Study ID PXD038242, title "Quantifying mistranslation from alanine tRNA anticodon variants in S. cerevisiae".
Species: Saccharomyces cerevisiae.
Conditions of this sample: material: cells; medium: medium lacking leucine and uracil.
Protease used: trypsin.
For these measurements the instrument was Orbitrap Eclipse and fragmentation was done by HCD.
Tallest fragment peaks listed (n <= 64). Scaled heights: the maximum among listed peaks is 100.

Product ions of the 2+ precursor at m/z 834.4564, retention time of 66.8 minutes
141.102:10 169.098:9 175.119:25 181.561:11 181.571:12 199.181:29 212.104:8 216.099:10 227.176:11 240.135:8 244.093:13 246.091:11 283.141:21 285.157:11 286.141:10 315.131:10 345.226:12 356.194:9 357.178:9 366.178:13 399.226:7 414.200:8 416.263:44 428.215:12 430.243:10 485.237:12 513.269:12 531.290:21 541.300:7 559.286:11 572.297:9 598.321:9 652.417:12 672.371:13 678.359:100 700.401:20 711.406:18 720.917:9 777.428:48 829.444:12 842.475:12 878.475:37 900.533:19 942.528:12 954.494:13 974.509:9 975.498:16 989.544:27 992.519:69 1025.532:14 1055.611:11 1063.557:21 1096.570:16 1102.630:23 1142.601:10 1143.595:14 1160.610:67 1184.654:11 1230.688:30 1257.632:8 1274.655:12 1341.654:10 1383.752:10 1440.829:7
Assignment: K[Acetyl]NAQELLEPVLSER
Estimated confidence: 0.90
PTMs: acetylation on K1 | Formula: C72H122N20O25 | Precursor mass error: +5.5 ppm | Explained intensity: 11% | Backbone bonds with an ion: 8 of 13 | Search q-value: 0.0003 | Protein: GID complex subunit 1 (VID30, P53076) | Residues: 136-149 | Protein's organism: Saccharomyces cerevisiae | Residues whose order the peaks leave open: K1-N2, P9-E13
Labelled peaks: [(175.119, "y1"), (700.401, "y6"), (829.444, "y7"), (942.528, "y8"), (1055.611, "y9"), (1184.654, "y10"), (1383.752, "y12"), (285.157, "b2"), (356.194, "b3")]